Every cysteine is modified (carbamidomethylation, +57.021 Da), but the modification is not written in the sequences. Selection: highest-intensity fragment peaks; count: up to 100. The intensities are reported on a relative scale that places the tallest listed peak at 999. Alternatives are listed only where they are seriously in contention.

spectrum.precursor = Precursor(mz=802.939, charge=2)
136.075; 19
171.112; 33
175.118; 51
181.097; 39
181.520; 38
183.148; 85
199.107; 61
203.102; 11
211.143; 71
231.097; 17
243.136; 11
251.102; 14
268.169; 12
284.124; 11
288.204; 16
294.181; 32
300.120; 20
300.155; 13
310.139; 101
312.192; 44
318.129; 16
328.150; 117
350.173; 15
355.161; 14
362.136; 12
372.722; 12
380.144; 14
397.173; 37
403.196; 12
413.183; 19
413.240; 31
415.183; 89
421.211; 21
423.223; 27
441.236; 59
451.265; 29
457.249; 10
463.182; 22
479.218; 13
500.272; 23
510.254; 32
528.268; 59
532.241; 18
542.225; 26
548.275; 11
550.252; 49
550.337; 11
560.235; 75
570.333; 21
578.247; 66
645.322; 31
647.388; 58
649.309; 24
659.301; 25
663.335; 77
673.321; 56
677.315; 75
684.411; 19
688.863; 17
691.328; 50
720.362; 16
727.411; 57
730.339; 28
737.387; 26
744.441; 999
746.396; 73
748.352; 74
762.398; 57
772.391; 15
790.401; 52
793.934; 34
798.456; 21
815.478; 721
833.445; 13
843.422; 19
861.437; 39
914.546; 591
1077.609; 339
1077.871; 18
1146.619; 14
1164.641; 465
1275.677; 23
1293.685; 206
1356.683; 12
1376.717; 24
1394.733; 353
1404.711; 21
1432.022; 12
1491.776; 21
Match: LPTESYVAPPVYIR [0.99]
Elemental formula: C76H117N17O21
Theoretical neutral mass: 1603.8610 Da
Intensity explained: 89%
Source protein: Inner membrane complex protein 20 (TGME49_271930, S8EYN9)
Position in protein: 200-213
Taxon: Toxoplasma gondii
Neutral mass: 1603.863 Da
Peaks accounted for: 744.441 -> y_6 | 815.478 -> y_7 | 914.546 -> y_8 | 1164.641 -> y_10 | 1394.733 -> y_12 | 1077.609 -> y_9 | 1293.685 -> y_11 | 328.150 -> PTE internal | 310.139 -> PTE-H2O internal | 415.183 -> PTES internal | 183.148 -> a_2 | 663.335 -> a_6 | 677.315 -> PTESYV internal | 746.396 -> y_13^2 | 211.143 -> b_2 | 578.247 -> PTESY internal | 199.107 -> PT internal | 441.236 -> b_4 | 528.268 -> b_5 | 647.388 -> y_5 | 762.398 -> a_7 | 727.411 -> y_6-NH3 | 673.321 -> b_6-H2O | 790.401 -> b_7 | 175.118 -> y_1 | 691.328 -> b_6 | 312.192 -> b_3 | 861.437 -> b_8 | 181.097 -> PT-H2O internal | 793.934 -> prec-H2O^2 | 171.112 -> VA internal | 510.254 -> b_5-H2O | 294.181 -> b_3-H2O | 413.240 -> a_4 | 451.265 -> y_3 | 423.223 -> b_4-H2O | 737.387 -> y_13-H2O^2 | 1376.717 -> y_12-H2O | 500.272 -> a_5 | 1275.677 -> y_11-H2O | 421.211 -> SYVA internal | 798.456 -> y_7-NH3 | 1491.776 -> y_13 | 300.120 -> TES-H2O internal | 136.075 -> Imm-Y | 843.422 -> b_8-H2O | 231.097 -> TE internal | 688.863 -> y_12-H2O^2 | 288.204 -> y_2 | 318.129 -> TES internal | 350.173 -> SYV internal | 772.391 -> b_7-H2O | 251.102 -> SY internal | 380.144 -> ESY internal | 479.218 -> ESYV internal | 833.445 -> a_8 | 362.136 -> ESY-H2O internal | 203.102 -> TE-CO internal | 550.337 -> y_4

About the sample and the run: Organism(s): Toxoplasma gondii ME49. The proteins were cleaved with trypsin. Which instrument? Orbitrap Eclipse.